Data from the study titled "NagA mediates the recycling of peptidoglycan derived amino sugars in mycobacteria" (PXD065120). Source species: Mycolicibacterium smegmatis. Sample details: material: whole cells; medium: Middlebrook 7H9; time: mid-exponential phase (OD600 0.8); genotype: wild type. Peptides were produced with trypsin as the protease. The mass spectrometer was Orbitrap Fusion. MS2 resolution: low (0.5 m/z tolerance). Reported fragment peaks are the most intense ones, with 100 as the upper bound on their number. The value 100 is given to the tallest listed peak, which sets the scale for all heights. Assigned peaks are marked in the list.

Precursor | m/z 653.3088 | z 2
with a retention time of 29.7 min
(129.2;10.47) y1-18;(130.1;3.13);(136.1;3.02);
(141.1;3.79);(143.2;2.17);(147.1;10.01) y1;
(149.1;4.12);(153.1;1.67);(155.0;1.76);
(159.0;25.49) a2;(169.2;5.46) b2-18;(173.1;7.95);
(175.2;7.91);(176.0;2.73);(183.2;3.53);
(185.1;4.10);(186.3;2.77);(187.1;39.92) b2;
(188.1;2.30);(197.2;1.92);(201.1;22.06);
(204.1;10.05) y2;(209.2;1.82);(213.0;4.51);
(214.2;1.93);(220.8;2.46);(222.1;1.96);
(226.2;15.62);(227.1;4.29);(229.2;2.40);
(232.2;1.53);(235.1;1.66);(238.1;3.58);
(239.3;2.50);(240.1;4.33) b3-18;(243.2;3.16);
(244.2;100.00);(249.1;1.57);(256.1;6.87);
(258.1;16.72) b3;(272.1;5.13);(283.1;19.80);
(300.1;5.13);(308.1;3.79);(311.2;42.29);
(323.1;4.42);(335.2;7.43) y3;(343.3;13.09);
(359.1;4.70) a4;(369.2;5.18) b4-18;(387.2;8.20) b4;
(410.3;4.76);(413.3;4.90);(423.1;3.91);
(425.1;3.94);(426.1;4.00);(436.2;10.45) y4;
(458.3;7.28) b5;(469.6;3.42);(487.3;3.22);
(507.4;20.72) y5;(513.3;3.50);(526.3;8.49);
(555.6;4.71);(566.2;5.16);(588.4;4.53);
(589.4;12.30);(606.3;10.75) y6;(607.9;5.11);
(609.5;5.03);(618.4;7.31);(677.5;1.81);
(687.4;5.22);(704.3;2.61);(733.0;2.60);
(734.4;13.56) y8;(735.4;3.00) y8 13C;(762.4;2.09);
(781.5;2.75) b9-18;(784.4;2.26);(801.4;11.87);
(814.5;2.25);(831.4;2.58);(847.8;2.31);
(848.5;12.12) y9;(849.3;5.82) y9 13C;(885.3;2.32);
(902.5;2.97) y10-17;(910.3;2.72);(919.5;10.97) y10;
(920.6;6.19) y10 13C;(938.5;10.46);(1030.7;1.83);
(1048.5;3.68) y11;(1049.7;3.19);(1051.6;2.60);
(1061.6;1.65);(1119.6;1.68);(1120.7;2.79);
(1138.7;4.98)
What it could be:
#1 DAAEANGAVATMGK	0.99
Calculated mass: 1304.6031 Da
Precursor error: -0.0 ppm
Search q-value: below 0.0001
Source protein: N-carbamoyl-L-amino acid hydrolase (MSMEG_1180, A0QRN4)
Position in protein: 251-264
Residues whose order the peaks leave open: D1-A2, G7-A8